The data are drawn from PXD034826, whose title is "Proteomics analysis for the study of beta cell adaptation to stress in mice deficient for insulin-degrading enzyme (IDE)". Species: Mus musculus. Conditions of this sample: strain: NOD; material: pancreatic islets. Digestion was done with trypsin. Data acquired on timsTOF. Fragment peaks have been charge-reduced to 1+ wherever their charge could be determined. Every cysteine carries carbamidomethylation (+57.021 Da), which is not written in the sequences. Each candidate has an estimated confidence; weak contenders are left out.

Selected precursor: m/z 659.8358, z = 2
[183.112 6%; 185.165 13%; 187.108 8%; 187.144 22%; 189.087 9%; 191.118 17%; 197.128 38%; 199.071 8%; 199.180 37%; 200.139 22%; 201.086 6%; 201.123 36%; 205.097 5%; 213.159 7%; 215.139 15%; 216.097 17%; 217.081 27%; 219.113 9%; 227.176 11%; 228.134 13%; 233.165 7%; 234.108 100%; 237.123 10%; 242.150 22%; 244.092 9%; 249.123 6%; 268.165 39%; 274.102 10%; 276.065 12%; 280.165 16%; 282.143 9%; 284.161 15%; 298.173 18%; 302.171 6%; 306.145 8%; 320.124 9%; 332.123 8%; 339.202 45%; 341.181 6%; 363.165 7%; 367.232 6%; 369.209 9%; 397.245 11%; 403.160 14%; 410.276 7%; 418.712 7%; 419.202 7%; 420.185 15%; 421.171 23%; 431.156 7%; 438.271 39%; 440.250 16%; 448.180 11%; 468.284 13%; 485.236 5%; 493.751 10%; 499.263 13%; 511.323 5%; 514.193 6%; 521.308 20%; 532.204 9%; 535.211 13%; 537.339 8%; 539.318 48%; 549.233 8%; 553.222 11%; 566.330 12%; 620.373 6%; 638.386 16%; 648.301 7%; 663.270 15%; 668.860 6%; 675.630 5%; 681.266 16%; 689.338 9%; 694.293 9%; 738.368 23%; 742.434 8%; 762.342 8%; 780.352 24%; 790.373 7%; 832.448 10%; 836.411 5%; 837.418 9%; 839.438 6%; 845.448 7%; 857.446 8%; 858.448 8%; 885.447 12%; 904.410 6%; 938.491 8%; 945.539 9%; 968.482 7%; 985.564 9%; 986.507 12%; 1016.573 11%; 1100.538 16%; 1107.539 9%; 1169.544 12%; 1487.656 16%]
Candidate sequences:
1) VTPVAAVQDGFTN: 0.99
Elemental formula: C58H91N15O20 | Theoretical neutral mass: 1317.6565 Da | Neutral mass: 1317.657 Da | Order not shown by the fragments: V1-T2, D9-G10, T12-N13
Ion assignments:
| m/z | ion |
|---|---|
| 234.108 | y2 |
| 539.318 | b6 |
| 339.202 | internal-PVAA |
| 268.165 | internal-PVA |
| 438.271 | internal-PVAAV |
| 201.123 | b2 |
| 217.081 | y2-NH3 |
| 780.352 | y7 |
| 421.171 | y4-NH3 |
| 242.150 | internal-VAA |
| 521.308 | b6-H2O |
| 298.173 | b3 |
| 216.097 | y2-H2O |
| 280.165 | b3-H2O |
| 1100.538 | y11-H2O |
| 638.386 | b7 |
| 663.270 | y6-H2O |
| 420.185 | y4-H2O |
| 535.211 | y5-H2O |
| 468.284 | b5 |
| 566.330 | internal-PVAAVQ |
| 397.245 | b4 |
| 448.180 | internal-QDGF |
| 553.222 | y5 |
| 320.124 | internal-DGF |
| 762.342 | y7-H2O |
| 306.145 | internal-GFT |
| 938.491 | b10 |
| 363.165 | y3-H2O |
| 904.410 | y9-H2O |
| 620.373 | b7-H2O |
| 183.112 | b2-H2O |
| 511.323 | a6 |